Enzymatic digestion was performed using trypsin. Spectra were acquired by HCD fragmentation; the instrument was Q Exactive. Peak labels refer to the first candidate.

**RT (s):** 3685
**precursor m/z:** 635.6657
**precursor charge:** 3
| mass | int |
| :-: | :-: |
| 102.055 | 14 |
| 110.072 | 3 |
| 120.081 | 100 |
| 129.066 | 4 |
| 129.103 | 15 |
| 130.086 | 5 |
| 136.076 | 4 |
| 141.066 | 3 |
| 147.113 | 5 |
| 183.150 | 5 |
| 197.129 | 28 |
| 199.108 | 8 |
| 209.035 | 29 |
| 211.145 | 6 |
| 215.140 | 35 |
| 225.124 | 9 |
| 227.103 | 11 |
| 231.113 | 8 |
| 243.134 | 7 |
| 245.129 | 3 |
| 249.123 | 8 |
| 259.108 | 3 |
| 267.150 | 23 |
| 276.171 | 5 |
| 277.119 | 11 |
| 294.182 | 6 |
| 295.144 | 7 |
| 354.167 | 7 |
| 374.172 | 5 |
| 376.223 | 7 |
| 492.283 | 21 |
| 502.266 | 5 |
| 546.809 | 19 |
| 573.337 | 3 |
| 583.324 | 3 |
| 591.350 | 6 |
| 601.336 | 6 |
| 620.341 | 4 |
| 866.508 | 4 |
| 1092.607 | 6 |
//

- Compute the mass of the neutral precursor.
  1903.975 Da, where the mass equals 3 times (m/z − 1.00728).

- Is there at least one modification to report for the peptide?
  No, none to report.

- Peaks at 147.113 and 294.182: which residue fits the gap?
  Gap of 147.069 observed, consistent with residue mass 147.068 for phenylalanine (F).

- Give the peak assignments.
  m/z 147.113: y(1) +K
m/z 294.182: y(2) +F
m/z 492.283: y(4) +PT
m/z 591.350: y(5) +V
m/z 866.508: y(7) +FK
m/z 1092.607: y(9) +PE
m/z 546.809: y(9)^2
m/z 620.341: y(10)^2 +F
m/z 243.134: b(2) +EL
m/z 129.103: y(1)-H2O
m/z 130.086: y(1)-NH3
m/z 276.171: y(2)-H2O
m/z 573.337: y(5)-H2O
m/z 225.124: b(2)-H2O
m/z 354.167: b(3)-H2O
m/z 102.055: a(1)
m/z 215.140: a(2)
m/z 197.129: internal VP
m/z 199.108: internal PT
m/z 227.103: internal PE
m/z 231.113: internal TF-H2O
m/z 245.129: internal FP
m/z 249.123: internal TF
m/z 259.108: internal EF-H2O
m/z 267.150: internal FF-CO
m/z 277.119: internal EF
m/z 295.144: internal FF
m/z 374.172: internal FPE
m/z 502.266: internal PEFK
m/z 601.336: internal PEFKV
m/z 120.081: Imm-F

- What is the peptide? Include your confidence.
  ELEFFFPEFKVPTFK 99%

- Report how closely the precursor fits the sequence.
  The mass error is -0.4 ppm, as the calculated m/z is 635.6660.

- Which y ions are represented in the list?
  y1, y2, y4, y5, y7, y9 and y10.

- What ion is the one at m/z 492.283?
  The ion observed at m/z 492.283 is y(4). It represents the last 4 residues (PTFK), charge 1+.

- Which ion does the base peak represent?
  The ion Imm-F gives the peak at m/z 120.081; it corresponds to the immonium ion of phenylalanine.